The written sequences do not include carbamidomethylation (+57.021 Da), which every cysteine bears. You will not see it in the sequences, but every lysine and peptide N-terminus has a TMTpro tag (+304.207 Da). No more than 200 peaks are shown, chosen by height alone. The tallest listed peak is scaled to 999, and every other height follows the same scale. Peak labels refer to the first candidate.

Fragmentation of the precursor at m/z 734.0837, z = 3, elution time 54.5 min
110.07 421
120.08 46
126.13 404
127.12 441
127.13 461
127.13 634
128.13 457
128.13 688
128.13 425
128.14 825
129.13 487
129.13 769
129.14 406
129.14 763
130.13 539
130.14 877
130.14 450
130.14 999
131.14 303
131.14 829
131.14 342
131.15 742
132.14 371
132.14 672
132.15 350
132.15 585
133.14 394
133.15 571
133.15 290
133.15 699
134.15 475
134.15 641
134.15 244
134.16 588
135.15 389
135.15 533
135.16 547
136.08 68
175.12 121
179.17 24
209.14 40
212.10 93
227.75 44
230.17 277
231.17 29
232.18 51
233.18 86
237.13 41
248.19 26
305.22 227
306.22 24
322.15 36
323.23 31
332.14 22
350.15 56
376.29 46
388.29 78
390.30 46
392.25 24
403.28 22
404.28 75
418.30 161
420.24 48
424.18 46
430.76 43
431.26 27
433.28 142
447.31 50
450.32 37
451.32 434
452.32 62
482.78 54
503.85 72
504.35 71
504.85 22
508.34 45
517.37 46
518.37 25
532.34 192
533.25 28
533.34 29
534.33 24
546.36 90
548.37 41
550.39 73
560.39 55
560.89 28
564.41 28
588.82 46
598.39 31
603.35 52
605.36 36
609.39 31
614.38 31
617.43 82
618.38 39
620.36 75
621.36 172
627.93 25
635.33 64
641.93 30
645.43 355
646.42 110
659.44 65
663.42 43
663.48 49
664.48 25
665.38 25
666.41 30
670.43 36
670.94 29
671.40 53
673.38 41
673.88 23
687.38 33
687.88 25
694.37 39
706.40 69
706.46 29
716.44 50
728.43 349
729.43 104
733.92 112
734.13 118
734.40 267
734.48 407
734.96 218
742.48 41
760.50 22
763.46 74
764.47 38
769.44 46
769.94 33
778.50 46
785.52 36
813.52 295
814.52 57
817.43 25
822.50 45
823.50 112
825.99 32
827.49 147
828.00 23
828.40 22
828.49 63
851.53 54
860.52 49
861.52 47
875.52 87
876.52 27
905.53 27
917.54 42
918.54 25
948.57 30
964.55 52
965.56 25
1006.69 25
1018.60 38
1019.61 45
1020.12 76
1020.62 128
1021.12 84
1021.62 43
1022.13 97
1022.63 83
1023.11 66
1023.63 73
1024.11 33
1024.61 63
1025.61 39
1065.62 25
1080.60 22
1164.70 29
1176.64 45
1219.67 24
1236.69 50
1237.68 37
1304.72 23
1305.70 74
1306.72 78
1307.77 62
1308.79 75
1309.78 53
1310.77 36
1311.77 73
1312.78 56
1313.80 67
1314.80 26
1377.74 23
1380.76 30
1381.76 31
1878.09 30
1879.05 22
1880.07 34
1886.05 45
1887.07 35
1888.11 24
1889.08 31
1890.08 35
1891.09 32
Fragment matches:
  451.32 y1 +K
  614.38 y2 +Y
  671.40 y3 +G
  728.43 y4 +G
  827.49 y5 +V
  964.55 y6 +H
  482.78 y6 2+
  1176.64 y8 +PD
  588.82 y8 2+
  694.37 y10 2+ +PN
  418.30 b1 +I
  532.34 b2 +N
  645.43 b3 +L
  742.48 b4 +P
  813.52 b5 +A
  1024.61 b7 +PN
  1236.69 b9 +PD
  687.38 b10 2+ +H
  1219.67 b9-NH3
  390.30 a1
  617.43 a3
  785.52 a5
  350.15 internal PDH
  424.18 internal PNPD
  110.07 imm. H
  136.08 imm. Y
  305.22 tag ion
  126.13 tag reporter
  127.12 tag reporter
  127.13 tag reporter
  127.13 tag reporter
  128.13 tag reporter
  128.13 tag reporter
  128.13 tag reporter
  128.14 tag reporter
  129.13 tag reporter
  129.13 tag reporter
  129.14 tag reporter
  129.14 tag reporter
  130.13 tag reporter
  130.14 tag reporter
  130.14 tag reporter
  130.14 tag reporter
  131.14 tag reporter
  131.14 tag reporter
  131.14 tag reporter
  131.15 tag reporter
  132.14 tag reporter
  132.14 tag reporter
  132.15 tag reporter
  132.15 tag reporter
  133.14 tag reporter
  133.15 tag reporter
  133.15 tag reporter
  133.15 tag reporter
  134.15 tag reporter
  134.15 tag reporter
  134.15 tag reporter
  134.16 tag reporter
  135.15 tag reporter
  135.15 tag reporter
  135.16 tag reporter
  306.22 tag ion isotope
  452.32 y1 isotope
  533.34 b2 isotope
  687.88 b10 2+ isotope
  729.43 y4 isotope
  814.52 b5 isotope
  828.49 y5 isotope
  965.56 y6 isotope
  1025.61 b7 isotope
Rank 1: INLPAPNPDHVGGYK (confident)
Calculated mass: 2199.2297 Da | Backbone bonds with an ion: 12 of 14 | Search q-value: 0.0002 | Measured neutral mass: 2199.229 Da | Residues the ladder does not order: P6-N7, P8-D9

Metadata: The biological source of the sample is Homo sapiens. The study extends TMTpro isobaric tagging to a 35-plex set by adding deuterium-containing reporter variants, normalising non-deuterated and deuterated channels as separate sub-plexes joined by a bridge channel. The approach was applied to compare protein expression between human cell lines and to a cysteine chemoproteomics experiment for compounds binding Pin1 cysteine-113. Enzyme: trypsin. The technique used to fragment the peptides was HCD.